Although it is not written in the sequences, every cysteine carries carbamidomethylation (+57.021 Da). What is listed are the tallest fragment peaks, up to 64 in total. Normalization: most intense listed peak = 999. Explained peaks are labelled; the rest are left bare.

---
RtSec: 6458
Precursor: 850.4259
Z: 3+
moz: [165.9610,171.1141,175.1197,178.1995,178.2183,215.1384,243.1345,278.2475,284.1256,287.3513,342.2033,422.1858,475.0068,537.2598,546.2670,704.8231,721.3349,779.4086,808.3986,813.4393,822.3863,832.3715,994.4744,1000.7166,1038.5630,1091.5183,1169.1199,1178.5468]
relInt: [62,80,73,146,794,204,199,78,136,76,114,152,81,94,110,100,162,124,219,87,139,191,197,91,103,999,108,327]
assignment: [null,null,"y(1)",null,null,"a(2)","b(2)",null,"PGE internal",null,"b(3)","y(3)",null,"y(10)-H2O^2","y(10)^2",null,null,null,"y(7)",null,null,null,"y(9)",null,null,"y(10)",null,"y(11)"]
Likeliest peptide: EIVMTQSPATLSLSPGETATISCR (prob. 0.45); alternatively EIVMTQSPATLSLSPGETATLSCR (prob. 0.45)
Observed mass: 2548.256 Da

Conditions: Biological source: Macaca mulatta. The sample: material: depleted plasma; health: cortical injury of primary motor cortex; time: 14 days after injury (before second infusion). The digesting enzyme was trypsin. For these measurements the instrument was Orbitrap Fusion Lumos and fragmentation was done by HCD.